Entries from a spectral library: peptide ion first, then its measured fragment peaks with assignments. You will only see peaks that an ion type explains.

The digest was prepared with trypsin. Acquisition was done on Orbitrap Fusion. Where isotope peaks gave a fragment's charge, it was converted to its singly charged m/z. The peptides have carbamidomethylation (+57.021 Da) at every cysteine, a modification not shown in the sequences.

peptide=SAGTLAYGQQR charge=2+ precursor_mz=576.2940
peak 101.0713 / 2801 = imm. Q
peak 131.0817 / 3329 = a2
peak 136.0759 / 9999 = imm. Y
peak 159.0770 / 2767 = b2
peak 175.1194 / 1553 = y1
peak 488.2567 / 2270 = y4
peak 651.3215 / 3827 = y5
peak 722.3602 / 5455 = y6
peak 835.4351 / 1747 = y7
peak 993.5028 / 1314 = y9
P(correct): 99%

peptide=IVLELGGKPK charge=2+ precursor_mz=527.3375
peak 102.0555 / 289 = imm. E
peak 129.1025 / 3208 = y1-H2O
peak 147.1126 / 332 = y1
peak 185.1650 / 9999 = a2
peak 186.1238 / 1189 = GK internal
peak 213.1601 / 6528 = b2
peak 215.1392 / 1371 = LE-CO internal
peak 226.1558 / 304 = y2-H2O
peak 243.1332 / 2346 = LE internal
peak 244.1659 / 1488 = y2
peak 326.2442 / 868 = b3
peak 342.2027 / 475 = VLE internal
peak 357.1778 / 341 = ELGG internal
peak 427.2895 / 225 = a4
peak 429.2822 / 360 = y4
peak 455.2869 / 596 = b4
peak 486.3048 / 3222 = y5
peak 599.3884 / 3994 = y6
peak 710.4133 / 364 = y7-H2O
peak 728.4316 / 2766 = y7
peak 841.5150 / 6777 = y8
P(correct): 99%